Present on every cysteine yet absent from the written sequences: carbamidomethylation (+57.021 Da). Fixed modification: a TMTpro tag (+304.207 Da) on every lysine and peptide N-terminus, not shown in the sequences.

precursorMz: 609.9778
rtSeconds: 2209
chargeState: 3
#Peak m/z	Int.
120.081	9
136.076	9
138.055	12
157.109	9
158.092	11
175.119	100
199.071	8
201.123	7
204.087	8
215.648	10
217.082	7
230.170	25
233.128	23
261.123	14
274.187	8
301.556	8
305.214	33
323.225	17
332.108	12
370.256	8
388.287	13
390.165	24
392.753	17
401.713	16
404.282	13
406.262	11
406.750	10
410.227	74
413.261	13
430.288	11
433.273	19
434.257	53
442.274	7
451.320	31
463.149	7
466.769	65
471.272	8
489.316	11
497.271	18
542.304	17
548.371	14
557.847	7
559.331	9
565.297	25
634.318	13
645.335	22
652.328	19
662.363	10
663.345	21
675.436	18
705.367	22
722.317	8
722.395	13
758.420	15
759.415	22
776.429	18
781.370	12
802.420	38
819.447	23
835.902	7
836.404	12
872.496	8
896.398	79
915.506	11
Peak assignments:
imm Y: 136.076
y(1)-H2O: 157.109
y(1)-NH3: 158.092
y(1): 175.119
SE-H2O internal: 199.071
y(3)^2+: 215.648
SE internal: 217.082
PY-CO internal: 233.128
PY internal: 261.123
whole tag: 305.214
SED internal: 332.108
PYE internal: 390.165
y(6)-NH3^2+: 401.713
a(1): 406.262
y(6)^2+: 410.227
y(3)-NH3: 413.261
y(3): 430.288
b(1): 434.257
MSED internal: 463.149
y(7)^2+: 466.769
y(4)-NH3: 542.304
y(4): 559.331
b(2): 565.297
b(3)-H2O: 634.318
PYEVR internal: 645.335
b(3): 652.328
y(5)-NH3: 705.367
y(5): 722.395
b(4): 781.370
y(6)-NH3: 802.420
y(6): 819.447
b(5): 896.398
y(7)-NH3: 915.506
Peptide matches:
  EMSEDLPYEVRR (confidence 99%)
Modifications: only the fixed ones; Chemical formula: C72[13C]7H127N19[15N]2O26S; Monoisotopic mass: 1826.9157 Da; Matched intensity: 66%; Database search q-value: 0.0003; Species: Rattus norvegicus; Observed mass: 1826.912 Da

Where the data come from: The sample was sourced from Rattus norvegicus. Recorded for this sample: material: whole brain. Digestion was done with trypsin. Acquired on Orbitrap Fusion with HCD.